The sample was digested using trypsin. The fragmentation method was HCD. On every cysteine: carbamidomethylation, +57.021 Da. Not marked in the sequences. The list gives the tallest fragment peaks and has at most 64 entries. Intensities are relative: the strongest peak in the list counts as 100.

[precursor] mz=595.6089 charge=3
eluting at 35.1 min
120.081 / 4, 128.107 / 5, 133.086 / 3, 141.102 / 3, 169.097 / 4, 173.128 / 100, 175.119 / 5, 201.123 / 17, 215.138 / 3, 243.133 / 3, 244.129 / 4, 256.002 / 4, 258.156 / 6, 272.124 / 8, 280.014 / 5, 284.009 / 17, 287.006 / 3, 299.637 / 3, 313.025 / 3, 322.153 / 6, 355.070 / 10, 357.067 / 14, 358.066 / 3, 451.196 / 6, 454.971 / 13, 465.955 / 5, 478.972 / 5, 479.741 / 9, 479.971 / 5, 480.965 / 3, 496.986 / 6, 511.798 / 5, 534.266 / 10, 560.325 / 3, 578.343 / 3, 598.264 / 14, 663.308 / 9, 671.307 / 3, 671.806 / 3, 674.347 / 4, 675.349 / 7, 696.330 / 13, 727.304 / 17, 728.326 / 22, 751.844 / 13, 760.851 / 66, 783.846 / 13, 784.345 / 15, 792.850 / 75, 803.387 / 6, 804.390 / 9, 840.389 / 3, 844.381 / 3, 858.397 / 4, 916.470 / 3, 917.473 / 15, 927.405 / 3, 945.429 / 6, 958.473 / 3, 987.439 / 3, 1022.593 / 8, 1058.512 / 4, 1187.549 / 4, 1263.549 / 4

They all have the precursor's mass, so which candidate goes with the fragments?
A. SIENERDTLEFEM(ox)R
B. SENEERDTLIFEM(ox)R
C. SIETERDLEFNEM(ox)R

Chosen: A (SIENERDTLEFEM(ox)R). How many b and y ions match? 15 for A, 6 for B and 6 for C.

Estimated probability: 99%
Annotated peaks: 120.081 immonium F, 173.128 a2, 175.119 y1, 201.123 b2, 215.138 internal TL, 243.133 internal IE, 258.156 y2-CH4SO, 299.637 y4^2, 322.153 y2, 451.196 y3, 534.266 y4-CH4SO, 598.264 y4, 663.308 y5-CH4SO, 671.307 y10^2, 671.806 y10^2+i, 696.330 y11-CH4SO^2, 727.304 y5, 728.326 y11^2, 760.851 y12-CH4SO^2, 783.846 y12-H2O^2, 784.345 y12-H2O^2+i, 792.850 y12^2, 840.389 y6, 844.381 b7, 945.429 b8, 1058.512 b9, 1187.549 b10